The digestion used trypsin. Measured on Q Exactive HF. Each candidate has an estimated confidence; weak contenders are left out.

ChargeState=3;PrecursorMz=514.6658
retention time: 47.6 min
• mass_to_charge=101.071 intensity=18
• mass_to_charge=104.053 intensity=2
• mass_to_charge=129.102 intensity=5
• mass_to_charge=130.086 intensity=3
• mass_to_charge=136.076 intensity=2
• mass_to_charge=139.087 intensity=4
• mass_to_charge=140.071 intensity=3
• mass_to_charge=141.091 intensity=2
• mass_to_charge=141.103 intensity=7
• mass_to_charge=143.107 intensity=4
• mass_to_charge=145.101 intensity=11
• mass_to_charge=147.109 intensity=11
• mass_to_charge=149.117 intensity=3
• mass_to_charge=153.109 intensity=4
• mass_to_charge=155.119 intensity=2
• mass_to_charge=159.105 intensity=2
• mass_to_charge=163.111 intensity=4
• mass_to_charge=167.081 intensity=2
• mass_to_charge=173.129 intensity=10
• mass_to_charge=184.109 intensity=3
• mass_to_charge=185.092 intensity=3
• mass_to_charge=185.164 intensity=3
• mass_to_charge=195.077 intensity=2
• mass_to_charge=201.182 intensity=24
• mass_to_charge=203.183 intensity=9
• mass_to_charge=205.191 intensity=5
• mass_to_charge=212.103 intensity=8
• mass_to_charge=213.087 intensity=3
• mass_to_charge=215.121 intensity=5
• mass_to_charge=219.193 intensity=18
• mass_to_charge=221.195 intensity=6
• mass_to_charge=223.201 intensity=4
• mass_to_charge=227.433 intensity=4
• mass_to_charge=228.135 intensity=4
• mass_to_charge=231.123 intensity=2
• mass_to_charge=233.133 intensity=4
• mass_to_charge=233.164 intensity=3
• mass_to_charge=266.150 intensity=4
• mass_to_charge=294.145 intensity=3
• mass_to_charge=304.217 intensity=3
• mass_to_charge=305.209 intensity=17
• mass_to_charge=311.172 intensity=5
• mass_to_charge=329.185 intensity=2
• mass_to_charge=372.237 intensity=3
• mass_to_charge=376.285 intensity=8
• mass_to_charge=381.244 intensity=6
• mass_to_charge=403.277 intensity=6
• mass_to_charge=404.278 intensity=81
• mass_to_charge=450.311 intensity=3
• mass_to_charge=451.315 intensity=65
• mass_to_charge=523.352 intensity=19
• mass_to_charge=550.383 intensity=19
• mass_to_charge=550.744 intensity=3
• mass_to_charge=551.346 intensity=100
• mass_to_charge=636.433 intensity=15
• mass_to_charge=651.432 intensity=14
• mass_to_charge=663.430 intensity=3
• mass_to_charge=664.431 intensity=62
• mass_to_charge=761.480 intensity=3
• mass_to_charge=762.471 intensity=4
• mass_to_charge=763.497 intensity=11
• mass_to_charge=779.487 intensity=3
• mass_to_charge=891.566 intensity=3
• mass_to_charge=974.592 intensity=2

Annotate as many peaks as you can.
y1 +K(itraq8)	451.32
y2 +V	550.38
y3 +T	651.43
y4 +Q	779.49
b1 +(itraq8)-V	404.28
b2 +F	551.35
b3 +L	664.43
b4 +V	763.50
y4-H2O	761.48
y4-H2O^2	381.24
b6-H2O	974.59
a1	376.29
a2	523.35
a3	636.43
int(VQ)	228.14
imm. Q	101.07
intact tag	305.21

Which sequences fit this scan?
(itraq8)-VFLVQTVK(itraq8) (99%)

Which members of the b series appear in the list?
b1, b2, b3 and b4.

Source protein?
Latexin (LXN, A0A452G710), residues 31 to 38.